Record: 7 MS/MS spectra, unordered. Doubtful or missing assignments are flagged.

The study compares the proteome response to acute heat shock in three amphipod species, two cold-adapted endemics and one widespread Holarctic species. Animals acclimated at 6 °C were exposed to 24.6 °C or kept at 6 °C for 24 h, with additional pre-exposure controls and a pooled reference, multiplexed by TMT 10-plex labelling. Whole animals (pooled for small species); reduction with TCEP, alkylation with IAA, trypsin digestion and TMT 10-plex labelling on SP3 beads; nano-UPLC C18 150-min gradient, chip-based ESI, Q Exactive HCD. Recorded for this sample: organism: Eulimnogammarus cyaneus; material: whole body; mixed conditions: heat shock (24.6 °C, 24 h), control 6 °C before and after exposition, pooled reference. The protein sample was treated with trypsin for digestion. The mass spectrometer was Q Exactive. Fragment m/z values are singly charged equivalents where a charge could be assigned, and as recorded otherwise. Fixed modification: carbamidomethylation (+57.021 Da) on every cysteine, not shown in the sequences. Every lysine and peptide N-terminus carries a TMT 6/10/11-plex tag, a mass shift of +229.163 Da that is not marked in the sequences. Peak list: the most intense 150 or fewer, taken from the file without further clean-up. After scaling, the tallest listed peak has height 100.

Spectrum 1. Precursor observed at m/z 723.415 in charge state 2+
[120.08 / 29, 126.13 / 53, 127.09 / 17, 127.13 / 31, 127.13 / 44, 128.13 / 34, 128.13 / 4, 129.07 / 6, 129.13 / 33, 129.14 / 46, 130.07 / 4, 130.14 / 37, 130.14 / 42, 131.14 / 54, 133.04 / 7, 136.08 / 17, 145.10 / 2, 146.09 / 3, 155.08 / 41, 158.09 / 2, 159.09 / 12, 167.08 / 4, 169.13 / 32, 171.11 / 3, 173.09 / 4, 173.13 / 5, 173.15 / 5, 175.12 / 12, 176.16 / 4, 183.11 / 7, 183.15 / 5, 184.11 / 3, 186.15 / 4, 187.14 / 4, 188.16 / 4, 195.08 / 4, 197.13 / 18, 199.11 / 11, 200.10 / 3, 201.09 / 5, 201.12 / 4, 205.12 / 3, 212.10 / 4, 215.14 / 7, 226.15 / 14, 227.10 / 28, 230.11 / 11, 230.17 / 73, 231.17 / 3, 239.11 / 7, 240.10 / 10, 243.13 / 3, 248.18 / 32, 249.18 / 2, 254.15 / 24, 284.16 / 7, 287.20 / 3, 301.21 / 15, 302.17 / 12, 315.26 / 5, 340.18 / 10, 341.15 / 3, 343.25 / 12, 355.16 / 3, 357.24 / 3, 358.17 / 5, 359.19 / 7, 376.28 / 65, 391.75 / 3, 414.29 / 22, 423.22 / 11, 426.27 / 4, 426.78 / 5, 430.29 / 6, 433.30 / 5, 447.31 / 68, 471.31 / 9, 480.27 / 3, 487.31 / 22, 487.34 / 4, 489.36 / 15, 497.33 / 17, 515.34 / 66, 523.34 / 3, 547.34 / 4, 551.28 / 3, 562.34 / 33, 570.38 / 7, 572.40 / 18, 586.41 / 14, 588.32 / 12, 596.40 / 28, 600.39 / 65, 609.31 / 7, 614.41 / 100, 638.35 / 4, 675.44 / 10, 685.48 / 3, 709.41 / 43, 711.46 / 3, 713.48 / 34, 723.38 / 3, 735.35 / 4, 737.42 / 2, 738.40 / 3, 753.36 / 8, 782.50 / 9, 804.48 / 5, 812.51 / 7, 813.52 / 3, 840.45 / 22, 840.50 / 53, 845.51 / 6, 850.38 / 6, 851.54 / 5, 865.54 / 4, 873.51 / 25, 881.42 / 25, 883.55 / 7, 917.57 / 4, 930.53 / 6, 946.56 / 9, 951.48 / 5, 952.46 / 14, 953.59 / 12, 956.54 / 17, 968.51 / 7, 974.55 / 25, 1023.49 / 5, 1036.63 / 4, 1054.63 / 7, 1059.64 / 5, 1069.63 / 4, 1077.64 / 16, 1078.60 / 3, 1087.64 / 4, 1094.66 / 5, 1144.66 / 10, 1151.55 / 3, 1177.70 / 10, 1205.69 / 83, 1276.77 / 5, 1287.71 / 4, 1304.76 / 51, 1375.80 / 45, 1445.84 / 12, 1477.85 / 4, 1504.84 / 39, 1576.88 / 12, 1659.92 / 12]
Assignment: LSGIICTIGPVS, high, 90%
Monoisotopic mass: 1444.8162 Da | Share of listed intensity explained: 33% | Residues whose order the peaks leave open: V11-S12
What each peak is:
m/z 126.13: reporter ion
m/z 127.13: reporter ion
m/z 127.13: reporter ion
m/z 128.13: reporter ion
m/z 128.13: reporter ion
m/z 129.13: reporter ion
m/z 129.14: reporter ion
m/z 130.14: reporter ion
m/z 130.14: reporter ion
m/z 131.14: reporter ion
m/z 133.04: immonium C(cam)
m/z 205.12: y2+
m/z 230.17: whole tag
m/z 231.17: whole tag iso1
m/z 284.16: y3-H2O+
m/z 302.17: y3+
m/z 315.26: a1+
m/z 343.25: b1+
m/z 359.19: y4+
m/z 430.29: b2+
m/z 487.31: b3+
m/z 572.40: a4+
m/z 600.39: b4+
m/z 685.48: a5+
m/z 713.48: b5+
m/z 845.51: a6+
m/z 873.51: b6+
m/z 946.56: a7+
m/z 956.54: b7-H2O+
m/z 974.55: b7+
m/z 1059.64: a8+
m/z 1069.63: b8-H2O+
m/z 1087.64: b8+
m/z 1144.66: b9+

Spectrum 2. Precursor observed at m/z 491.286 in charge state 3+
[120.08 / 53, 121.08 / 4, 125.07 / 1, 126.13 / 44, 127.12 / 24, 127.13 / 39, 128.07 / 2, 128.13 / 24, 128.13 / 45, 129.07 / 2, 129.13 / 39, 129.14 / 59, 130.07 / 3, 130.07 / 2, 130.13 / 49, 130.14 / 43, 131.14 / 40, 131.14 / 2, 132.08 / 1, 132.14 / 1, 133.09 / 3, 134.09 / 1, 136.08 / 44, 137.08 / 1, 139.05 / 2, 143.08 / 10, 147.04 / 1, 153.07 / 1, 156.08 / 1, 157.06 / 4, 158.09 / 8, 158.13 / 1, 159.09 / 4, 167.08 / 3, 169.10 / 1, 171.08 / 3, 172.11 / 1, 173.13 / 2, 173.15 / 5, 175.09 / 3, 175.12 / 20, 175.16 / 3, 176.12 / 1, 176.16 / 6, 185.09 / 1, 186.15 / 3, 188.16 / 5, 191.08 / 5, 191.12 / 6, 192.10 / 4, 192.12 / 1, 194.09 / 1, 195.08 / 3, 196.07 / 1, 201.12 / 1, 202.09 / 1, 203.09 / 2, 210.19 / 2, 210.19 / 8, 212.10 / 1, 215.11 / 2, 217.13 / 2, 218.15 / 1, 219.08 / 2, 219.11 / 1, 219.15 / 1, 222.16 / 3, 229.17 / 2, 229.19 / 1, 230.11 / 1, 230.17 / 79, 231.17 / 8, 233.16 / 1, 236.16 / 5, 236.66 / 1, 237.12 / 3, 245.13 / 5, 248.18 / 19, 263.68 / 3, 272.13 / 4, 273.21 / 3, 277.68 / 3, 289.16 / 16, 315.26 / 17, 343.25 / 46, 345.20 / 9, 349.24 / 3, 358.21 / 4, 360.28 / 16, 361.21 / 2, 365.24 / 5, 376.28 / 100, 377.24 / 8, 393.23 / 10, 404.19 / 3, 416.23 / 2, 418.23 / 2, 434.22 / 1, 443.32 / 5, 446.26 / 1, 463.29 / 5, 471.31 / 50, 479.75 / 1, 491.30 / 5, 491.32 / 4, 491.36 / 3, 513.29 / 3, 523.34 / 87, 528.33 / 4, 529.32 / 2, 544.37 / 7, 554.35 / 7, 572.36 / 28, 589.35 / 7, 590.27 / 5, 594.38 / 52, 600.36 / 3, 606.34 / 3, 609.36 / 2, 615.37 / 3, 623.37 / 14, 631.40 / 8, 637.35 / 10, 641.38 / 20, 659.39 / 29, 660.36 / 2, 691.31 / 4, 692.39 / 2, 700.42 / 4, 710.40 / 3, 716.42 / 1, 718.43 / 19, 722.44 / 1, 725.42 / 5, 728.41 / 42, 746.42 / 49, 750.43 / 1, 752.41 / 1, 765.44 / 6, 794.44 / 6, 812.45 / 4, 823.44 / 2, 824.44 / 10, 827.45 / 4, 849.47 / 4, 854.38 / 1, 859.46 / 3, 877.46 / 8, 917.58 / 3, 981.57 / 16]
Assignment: IQTSAM(+15.99)AFK at M+1, very high, 99%
Monoisotopic mass: 1469.8318 Da | Share of listed intensity explained: 65% | Residues whose order the peaks leave open: A5-M6
What each peak is:
m/z 120.08: immonium F
m/z 121.08: immonium F iso1
m/z 126.13: reporter ion
m/z 127.12: reporter ion
m/z 127.13: reporter ion
m/z 128.13: reporter ion
m/z 128.13: reporter ion
m/z 129.13: reporter ion
m/z 129.14: reporter ion
m/z 130.13: reporter ion
m/z 130.14: reporter ion
m/z 131.14: reporter ion
m/z 131.14: reporter ion
m/z 132.14: reporter ion iso1
m/z 191.08: int(AM(+15.99)-CO)
m/z 191.12: int(AF-CO)
m/z 192.12: int(AF-CO) iso1
m/z 212.10: int(QT-H2O)
m/z 219.08: int(AM(+15.99))
m/z 219.11: int(AF)
m/z 230.11: int(QT)
m/z 230.17: whole tag
m/z 231.17: whole tag iso1
m/z 315.26: a1+
m/z 343.25: b1+
m/z 376.28: y1+
m/z 443.32: a2+
m/z 471.31: b2+
m/z 523.34: y2+
m/z 544.37: a3+
m/z 554.35: b3-H2O+
m/z 572.36: b3+
m/z 594.38: y3+
m/z 631.40: a4+
m/z 641.38: b4-H2O+
m/z 659.39: b4+
m/z 812.45: y5+
m/z 849.47: a6+
m/z 859.46: b6-H2O+
m/z 877.46: b6+

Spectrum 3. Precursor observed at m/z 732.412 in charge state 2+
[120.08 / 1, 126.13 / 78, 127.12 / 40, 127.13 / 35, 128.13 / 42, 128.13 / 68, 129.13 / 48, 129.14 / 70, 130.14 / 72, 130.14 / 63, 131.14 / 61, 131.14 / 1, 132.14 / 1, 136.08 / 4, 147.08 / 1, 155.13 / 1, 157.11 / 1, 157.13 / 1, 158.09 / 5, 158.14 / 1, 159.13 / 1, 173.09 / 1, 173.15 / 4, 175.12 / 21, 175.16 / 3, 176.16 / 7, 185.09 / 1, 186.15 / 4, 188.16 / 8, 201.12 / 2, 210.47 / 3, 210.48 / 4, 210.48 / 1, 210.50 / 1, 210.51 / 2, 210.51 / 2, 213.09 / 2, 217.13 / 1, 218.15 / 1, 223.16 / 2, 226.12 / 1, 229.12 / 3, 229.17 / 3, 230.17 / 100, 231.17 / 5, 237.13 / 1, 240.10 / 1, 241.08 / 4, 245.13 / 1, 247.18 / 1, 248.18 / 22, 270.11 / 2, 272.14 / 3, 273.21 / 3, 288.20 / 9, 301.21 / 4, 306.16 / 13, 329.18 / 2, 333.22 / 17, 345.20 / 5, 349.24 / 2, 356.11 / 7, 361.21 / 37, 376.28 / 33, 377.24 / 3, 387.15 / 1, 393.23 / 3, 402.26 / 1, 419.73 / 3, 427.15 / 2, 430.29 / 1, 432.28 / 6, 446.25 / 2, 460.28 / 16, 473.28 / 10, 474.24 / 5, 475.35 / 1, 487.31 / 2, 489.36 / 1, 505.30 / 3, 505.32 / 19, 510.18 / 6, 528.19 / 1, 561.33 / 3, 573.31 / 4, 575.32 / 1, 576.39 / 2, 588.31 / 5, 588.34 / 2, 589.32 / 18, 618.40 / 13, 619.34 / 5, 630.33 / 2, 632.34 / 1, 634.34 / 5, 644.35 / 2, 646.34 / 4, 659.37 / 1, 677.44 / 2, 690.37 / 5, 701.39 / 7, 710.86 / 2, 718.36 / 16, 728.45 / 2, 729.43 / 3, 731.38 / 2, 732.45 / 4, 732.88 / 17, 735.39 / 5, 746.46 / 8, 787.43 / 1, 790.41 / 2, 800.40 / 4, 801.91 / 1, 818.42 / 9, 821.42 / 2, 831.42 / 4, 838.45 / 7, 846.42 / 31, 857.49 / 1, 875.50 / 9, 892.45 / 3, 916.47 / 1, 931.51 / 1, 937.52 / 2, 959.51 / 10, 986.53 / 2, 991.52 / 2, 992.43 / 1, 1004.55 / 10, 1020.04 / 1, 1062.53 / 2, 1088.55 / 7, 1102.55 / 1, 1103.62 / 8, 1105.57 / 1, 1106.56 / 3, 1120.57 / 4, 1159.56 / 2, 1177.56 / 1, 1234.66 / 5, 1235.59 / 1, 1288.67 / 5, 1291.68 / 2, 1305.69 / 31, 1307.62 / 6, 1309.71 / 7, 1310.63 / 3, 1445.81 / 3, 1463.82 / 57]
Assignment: MVEEQIEK, very high, 99%
Monoisotopic mass: 1462.8107 Da | Share of listed intensity explained: 72% | Residues whose order the peaks leave open: none
What each peak is:
m/z 126.13: reporter ion
m/z 127.12: reporter ion
m/z 127.13: reporter ion
m/z 128.13: reporter ion
m/z 128.13: reporter ion
m/z 129.13: reporter ion
m/z 129.14: reporter ion
m/z 130.14: reporter ion
m/z 130.14: reporter ion
m/z 131.14: reporter ion
m/z 131.14: reporter ion
m/z 132.14: reporter ion iso1
m/z 230.17: whole tag
m/z 231.17: whole tag iso1
m/z 333.22: a1+
m/z 361.21: b1+
m/z 376.28: y1+
m/z 387.15: int(EEQ)
m/z 432.28: a2+
m/z 460.28: b2+
m/z 487.31: y2-H2O+
m/z 505.32: y2+
m/z 561.33: a3+
m/z 589.32: b3+
m/z 618.40: y3+
m/z 690.37: a4+
m/z 718.36: b4+
m/z 728.45: y4-H2O+
m/z 729.43: y4-NH3+
m/z 746.46: y4+
m/z 818.42: a5+
m/z 846.42: b5+
m/z 857.49: y5-H2O+
m/z 875.50: y5+
m/z 931.51: a6+
m/z 959.51: b6+
m/z 986.53: y6-H2O+
m/z 1004.55: y6+
m/z 1088.55: b7+
m/z 1103.62: y7+
m/z 1463.82: p+

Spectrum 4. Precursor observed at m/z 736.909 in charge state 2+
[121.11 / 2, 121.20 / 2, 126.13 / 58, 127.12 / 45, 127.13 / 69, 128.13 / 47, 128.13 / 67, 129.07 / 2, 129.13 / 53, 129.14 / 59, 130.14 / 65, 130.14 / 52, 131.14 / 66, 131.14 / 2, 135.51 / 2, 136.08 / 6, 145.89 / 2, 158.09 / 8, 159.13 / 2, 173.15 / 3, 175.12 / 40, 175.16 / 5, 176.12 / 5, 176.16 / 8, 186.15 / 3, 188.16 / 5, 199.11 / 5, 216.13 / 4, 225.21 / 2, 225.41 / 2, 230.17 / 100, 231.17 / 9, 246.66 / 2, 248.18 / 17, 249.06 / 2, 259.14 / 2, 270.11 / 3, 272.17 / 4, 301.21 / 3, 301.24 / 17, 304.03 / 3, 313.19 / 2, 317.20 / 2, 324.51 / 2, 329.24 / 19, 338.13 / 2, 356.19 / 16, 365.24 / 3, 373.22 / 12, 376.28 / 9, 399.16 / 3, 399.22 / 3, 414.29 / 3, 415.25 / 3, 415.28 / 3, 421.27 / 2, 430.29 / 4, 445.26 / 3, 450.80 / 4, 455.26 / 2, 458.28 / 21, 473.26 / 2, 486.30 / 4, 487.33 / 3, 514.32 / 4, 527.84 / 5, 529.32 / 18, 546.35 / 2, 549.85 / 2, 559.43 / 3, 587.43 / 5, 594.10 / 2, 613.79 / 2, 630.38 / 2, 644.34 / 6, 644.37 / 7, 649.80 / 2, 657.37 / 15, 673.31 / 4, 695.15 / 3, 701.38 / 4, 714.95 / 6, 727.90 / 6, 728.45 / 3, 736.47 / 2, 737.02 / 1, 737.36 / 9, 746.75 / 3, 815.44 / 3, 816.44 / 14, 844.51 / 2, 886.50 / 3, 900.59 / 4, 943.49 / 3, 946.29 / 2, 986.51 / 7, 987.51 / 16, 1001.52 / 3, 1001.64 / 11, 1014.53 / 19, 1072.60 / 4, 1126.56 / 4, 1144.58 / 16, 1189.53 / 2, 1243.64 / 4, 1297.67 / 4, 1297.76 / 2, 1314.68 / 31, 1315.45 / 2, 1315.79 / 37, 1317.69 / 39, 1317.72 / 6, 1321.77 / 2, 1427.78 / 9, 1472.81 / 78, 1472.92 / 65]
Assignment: LDLEDQRPTR at M+1, very high, 98%
Monoisotopic mass: 1470.7993 Da | Share of listed intensity explained: 59% | Residues whose order the peaks leave open: L1-D2, L3-D5, P8-T9
What each peak is:
m/z 126.13: reporter ion
m/z 127.12: reporter ion
m/z 127.13: reporter ion
m/z 128.13: reporter ion
m/z 128.13: reporter ion
m/z 129.13: reporter ion
m/z 129.14: reporter ion
m/z 130.14: reporter ion
m/z 130.14: reporter ion
m/z 131.14: reporter ion
m/z 131.14: reporter ion
m/z 158.09: y1-NH3+
m/z 175.12: y1+
m/z 176.12: y1+ iso1
m/z 230.17: whole tag
m/z 231.17: whole tag iso1
m/z 259.14: y2-NH3+
m/z 356.19: y3-NH3+
m/z 373.22: y3+
m/z 430.29: a2+
m/z 458.28: b2+
m/z 529.32: y4+
m/z 657.37: y5+
m/z 815.44: b5+
m/z 816.44: b5+ iso1
m/z 943.49: b6+
m/z 1014.53: y8+

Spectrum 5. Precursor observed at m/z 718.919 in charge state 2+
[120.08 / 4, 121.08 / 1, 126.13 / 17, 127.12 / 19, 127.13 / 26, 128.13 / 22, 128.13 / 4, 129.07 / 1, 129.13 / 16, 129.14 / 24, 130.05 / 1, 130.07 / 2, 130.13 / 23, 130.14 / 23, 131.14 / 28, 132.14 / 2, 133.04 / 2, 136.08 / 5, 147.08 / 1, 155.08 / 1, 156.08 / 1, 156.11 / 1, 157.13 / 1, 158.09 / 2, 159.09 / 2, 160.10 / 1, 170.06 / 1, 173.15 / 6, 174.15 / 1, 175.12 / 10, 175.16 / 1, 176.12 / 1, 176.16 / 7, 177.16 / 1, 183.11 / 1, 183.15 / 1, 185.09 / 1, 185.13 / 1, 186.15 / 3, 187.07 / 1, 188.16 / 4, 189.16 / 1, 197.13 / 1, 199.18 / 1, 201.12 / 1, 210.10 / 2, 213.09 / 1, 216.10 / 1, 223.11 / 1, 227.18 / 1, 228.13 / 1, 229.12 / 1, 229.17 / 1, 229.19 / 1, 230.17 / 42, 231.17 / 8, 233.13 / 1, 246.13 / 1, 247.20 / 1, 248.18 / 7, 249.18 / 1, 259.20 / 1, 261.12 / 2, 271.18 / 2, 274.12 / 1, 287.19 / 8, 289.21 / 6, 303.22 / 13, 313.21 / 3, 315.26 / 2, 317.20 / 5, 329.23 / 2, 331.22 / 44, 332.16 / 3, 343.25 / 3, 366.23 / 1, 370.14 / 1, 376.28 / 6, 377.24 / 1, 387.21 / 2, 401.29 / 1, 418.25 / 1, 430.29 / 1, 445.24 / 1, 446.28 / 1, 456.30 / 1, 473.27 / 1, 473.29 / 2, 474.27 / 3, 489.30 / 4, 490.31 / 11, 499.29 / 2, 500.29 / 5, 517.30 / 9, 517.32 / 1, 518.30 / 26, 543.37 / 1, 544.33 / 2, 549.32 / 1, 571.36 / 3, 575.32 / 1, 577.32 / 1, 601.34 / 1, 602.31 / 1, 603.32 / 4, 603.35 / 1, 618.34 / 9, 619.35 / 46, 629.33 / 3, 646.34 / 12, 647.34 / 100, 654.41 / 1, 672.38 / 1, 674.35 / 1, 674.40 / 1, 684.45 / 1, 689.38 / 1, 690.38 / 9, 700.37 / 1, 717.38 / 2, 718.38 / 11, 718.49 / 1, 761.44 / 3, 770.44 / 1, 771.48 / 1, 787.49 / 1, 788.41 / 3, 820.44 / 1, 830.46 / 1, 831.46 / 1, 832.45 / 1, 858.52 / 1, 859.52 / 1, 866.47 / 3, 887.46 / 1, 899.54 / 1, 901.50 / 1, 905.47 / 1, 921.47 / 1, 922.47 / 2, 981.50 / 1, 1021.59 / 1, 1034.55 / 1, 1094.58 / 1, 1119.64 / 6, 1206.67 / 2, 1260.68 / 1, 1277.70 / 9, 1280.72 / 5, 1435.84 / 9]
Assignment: SPYAICLLIR at M+2, moderate, 70%
What each peak is:
m/z 126.13: reporter ion
m/z 127.12: reporter ion
m/z 127.13: reporter ion
m/z 128.13: reporter ion
m/z 128.13: reporter ion
m/z 129.13: reporter ion
m/z 129.14: reporter ion
m/z 130.13: reporter ion
m/z 130.14: reporter ion
m/z 131.14: reporter ion
m/z 132.14: reporter ion iso1
m/z 133.04: immonium C(cam)
m/z 136.08: immonium Y
m/z 158.09: y1-NH3+
m/z 175.12: y1+
m/z 176.12: y1+ iso1
m/z 230.17: whole tag
m/z 231.17: whole tag iso1
m/z 271.18: y2-NH3+
m/z 289.21: a1+
m/z 317.20: b1+
m/z 401.29: y3+
m/z 549.32: a3+
m/z 577.32: b3+
m/z 674.40: y5+
m/z 761.44: b5+
m/z 787.49: y6+
m/z 858.52: y7+
m/z 859.52: y7+ iso1
m/z 921.47: b6+
m/z 922.47: b6+ iso1
m/z 1021.59: y8+
m/z 1034.55: b7+

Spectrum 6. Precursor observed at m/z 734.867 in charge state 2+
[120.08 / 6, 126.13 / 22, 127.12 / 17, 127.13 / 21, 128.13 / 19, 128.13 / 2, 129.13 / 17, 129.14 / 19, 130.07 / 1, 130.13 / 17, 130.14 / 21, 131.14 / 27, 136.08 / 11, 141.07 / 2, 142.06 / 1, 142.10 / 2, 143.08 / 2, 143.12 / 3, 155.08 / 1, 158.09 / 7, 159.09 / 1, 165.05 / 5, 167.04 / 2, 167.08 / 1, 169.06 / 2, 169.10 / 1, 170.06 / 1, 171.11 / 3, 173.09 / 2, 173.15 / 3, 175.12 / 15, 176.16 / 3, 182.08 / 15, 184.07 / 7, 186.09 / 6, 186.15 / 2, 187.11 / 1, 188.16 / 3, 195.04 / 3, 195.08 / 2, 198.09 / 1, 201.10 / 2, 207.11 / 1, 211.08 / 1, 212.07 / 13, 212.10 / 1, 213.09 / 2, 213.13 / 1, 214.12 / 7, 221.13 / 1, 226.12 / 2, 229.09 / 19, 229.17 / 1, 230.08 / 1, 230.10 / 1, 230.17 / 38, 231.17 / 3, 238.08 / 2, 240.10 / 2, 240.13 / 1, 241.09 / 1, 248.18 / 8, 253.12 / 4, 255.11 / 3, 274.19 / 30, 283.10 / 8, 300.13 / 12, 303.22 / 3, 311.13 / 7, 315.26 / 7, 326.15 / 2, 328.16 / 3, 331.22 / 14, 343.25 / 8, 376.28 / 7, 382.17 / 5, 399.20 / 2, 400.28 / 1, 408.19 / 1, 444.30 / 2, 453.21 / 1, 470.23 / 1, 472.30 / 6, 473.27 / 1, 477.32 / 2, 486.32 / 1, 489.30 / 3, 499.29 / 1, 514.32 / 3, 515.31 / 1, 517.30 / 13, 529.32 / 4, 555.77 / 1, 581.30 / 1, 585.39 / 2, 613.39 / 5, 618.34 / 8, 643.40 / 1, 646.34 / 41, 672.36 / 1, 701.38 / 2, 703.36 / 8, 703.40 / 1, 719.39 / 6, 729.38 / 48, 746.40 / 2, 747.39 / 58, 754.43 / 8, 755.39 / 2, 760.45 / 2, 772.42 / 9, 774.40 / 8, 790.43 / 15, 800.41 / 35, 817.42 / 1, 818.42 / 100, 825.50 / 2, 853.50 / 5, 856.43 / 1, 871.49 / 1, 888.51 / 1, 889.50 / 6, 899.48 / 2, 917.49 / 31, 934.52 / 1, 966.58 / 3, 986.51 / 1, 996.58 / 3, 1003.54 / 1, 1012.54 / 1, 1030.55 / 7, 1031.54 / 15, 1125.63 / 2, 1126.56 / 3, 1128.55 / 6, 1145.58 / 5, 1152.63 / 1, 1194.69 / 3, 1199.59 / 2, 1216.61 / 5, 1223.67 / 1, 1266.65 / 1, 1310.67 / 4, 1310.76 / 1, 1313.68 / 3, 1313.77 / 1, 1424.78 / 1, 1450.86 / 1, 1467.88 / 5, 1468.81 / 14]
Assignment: TWETAVNNAAY, very high, 99%
Monoisotopic mass: 1467.7197 Da | Share of listed intensity explained: 70% | Residues whose order the peaks leave open: none
What each peak is:
m/z 126.13: reporter ion
m/z 127.12: reporter ion
m/z 127.13: reporter ion
m/z 128.13: reporter ion
m/z 128.13: reporter ion
m/z 129.13: reporter ion
m/z 129.14: reporter ion
m/z 130.13: reporter ion
m/z 130.14: reporter ion
m/z 131.14: reporter ion
m/z 136.08: immonium Y
m/z 143.08: int(AA)
m/z 143.12: int(AV-CO)
m/z 155.08: int(TA-H2O)
m/z 158.09: int(NA-CO)
m/z 159.09: immonium W
m/z 171.11: int(AV)
m/z 173.09: int(TA)
m/z 182.08: y1+
m/z 186.09: int(NA)
m/z 201.10: int(NN-CO)
m/z 214.12: int(VN)
m/z 229.09: int(NN)
m/z 230.10: int(NN) iso1
m/z 230.17: whole tag
m/z 231.17: whole tag iso1
m/z 253.12: y2+
m/z 300.13: int(NNA)
m/z 303.22: a1+
m/z 328.16: int(VNN)
m/z 331.22: b1+
m/z 399.20: int(AVNN)
m/z 489.30: a2+
m/z 499.29: b2-H2O+
m/z 517.30: b2+
m/z 618.34: a3+
m/z 646.34: b3+
m/z 719.39: a4+
m/z 729.38: b4-H2O+
m/z 747.39: b4+
m/z 790.43: a5+
m/z 800.41: b5-H2O+
m/z 818.42: b5+
m/z 889.50: a6+
m/z 899.48: b6-H2O+
m/z 917.49: b6+
m/z 1003.54: a7+
m/z 1031.54: b7+
m/z 1128.55: b8-NH3+
m/z 1145.58: b8+
m/z 1199.59: b9-NH3+
m/z 1216.61: b9+

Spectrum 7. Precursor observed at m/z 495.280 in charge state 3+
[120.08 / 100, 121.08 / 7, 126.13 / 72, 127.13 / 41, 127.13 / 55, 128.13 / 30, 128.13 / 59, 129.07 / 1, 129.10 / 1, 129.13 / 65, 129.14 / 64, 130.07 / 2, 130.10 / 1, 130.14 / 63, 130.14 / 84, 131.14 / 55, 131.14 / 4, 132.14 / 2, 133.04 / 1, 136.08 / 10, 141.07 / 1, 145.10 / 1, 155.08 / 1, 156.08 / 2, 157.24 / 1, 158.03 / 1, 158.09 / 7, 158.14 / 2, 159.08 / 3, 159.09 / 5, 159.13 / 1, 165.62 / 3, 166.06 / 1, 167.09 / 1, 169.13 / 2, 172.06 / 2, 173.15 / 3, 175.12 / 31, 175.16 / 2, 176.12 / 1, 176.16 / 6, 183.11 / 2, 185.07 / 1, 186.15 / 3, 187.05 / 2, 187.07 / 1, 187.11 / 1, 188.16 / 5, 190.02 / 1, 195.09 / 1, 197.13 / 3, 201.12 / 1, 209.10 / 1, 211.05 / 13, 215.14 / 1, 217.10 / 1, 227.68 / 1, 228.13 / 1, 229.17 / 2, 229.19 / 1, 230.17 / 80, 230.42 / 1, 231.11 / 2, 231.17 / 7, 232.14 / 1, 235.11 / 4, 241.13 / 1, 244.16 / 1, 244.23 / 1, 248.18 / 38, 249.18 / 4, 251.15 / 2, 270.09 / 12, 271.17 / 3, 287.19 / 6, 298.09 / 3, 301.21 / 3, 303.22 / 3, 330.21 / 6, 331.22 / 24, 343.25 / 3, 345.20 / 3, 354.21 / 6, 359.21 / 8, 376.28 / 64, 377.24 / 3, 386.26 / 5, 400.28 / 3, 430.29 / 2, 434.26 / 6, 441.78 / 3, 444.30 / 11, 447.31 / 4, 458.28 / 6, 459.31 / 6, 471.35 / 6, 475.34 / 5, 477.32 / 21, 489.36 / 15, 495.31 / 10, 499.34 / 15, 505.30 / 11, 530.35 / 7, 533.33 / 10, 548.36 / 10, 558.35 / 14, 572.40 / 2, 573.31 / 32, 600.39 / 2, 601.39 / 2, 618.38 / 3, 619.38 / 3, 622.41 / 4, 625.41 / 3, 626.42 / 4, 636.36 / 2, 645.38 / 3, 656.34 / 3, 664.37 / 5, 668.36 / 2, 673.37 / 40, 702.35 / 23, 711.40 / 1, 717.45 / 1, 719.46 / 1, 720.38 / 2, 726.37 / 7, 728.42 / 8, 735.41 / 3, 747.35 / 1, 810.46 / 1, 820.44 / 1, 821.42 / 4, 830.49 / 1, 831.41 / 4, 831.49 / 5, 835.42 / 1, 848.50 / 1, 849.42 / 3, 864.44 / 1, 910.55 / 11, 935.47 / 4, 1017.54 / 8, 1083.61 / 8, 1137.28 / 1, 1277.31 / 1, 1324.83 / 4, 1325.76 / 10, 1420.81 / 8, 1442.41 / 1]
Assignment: TLNDFDATK at M+1, very high, 99%
Monoisotopic mass: 1481.8132 Da | Share of listed intensity explained: 65% | Residues whose order the peaks leave open: none
What each peak is:
m/z 120.08: immonium F
m/z 121.08: immonium F iso1
m/z 126.13: reporter ion
m/z 127.13: reporter ion
m/z 127.13: reporter ion
m/z 128.13: reporter ion
m/z 128.13: reporter ion
m/z 129.13: reporter ion
m/z 129.14: reporter ion
m/z 130.14: reporter ion
m/z 130.14: reporter ion
m/z 131.14: reporter ion
m/z 131.14: reporter ion
m/z 132.14: reporter ion iso1
m/z 230.17: whole tag
m/z 231.17: whole tag iso1
m/z 303.22: a1+
m/z 331.22: b1+
m/z 376.28: y1+
m/z 444.30: b2+
m/z 459.31: y2-H2O+
m/z 477.32: y2+
m/z 530.35: a3+
m/z 548.36: y3+
m/z 558.35: b3+
m/z 645.38: y4-H2O+
m/z 656.34: b4-NH3+
m/z 673.37: b4+
m/z 810.46: y5+
m/z 820.44: b5+
m/z 935.47: b6+